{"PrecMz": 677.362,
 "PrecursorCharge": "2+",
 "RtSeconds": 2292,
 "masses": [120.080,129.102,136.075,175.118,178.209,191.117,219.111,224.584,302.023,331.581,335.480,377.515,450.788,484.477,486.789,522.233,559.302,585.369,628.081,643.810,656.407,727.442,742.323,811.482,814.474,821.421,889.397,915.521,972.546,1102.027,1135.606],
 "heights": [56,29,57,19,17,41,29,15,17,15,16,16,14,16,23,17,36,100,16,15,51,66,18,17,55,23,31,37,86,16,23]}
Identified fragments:
585.369: y5
972.546: y10
727.442: y7
136.075: imm(Y)
120.080: imm(F)
814.474: y8
656.407: y6
191.117: a2
915.521: y9
559.302: y11-H2O++
219.111: b2
1135.606: y11
175.118: y1
522.233: b5-H2O
Candidate peptides:
* AFYGTSAAPLTVR (confidence 99%)
Mods: none | Chemical formula: C62H96N16O18 | Monoisotopic mass: 1352.7089 Da | Intensity explained: 68% | Cleavages seen: 8 of 12 | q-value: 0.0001 | Protein: Pre-mycofactocin glycosyltransferase (mftF, A0QSC1) | Taxon: Mycolicibacterium smegmatis

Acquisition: The sample material stems from Mycolicibacterium smegmatis. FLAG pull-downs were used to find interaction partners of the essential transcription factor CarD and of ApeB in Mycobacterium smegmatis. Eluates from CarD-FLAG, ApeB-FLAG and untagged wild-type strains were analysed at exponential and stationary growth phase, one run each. Experimental condition: material: cells; genotype: ApeB-FLAG; treatment: anhydrotetracycline induction; dose: 10 ng/mL anhydrotetracycline; time: stationary phase (24 h); medium: Middlebrook 7H9 with 0.2% glycerol and 0.05% Tween 80; extract: anti-FLAG immunoprecipitation eluate. Digest: trypsin. Instrument: Orbitrap Fusion Lumos, HCD.